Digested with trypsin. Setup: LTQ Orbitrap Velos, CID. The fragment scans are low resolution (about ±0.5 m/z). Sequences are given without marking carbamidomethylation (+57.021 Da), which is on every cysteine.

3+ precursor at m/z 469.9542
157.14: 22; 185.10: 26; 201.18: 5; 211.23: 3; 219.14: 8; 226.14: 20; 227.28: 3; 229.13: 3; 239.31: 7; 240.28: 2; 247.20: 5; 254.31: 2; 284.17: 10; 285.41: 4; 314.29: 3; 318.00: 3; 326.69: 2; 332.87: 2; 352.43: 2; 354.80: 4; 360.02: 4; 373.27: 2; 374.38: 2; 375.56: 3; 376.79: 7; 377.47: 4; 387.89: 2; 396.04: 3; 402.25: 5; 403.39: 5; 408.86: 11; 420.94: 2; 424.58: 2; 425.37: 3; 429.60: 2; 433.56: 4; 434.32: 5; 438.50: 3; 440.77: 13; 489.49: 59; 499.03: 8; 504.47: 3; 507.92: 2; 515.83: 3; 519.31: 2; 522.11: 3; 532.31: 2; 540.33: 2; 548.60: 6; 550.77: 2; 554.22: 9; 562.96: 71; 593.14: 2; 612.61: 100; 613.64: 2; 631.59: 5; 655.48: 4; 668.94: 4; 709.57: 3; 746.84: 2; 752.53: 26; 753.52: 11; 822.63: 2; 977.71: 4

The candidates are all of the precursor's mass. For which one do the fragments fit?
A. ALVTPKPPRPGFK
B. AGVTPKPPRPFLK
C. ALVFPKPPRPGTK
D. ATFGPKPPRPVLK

C (ALVFPKPPRPGTK). Count of matched b and y ions: 6 for A, 7 for B, 16 for C and 8 for D.

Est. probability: 0.99
Labelled peaks: {"402.25": "y4", "655.48": "y6", "219.14": "y6^3", "752.53": "y7", "376.79": "y7^2", "440.77": "y8^2", "977.71": "y9", "489.49": "y9^2", "562.96": "y10^2", "612.61": "y11^2", "408.86": "y11^3", "668.94": "y12^2", "185.10": "b2", "284.17": "b3", "540.33": "y5-18", "157.14": "a2", "554.22": "y10-18^2 or y10-17^2"}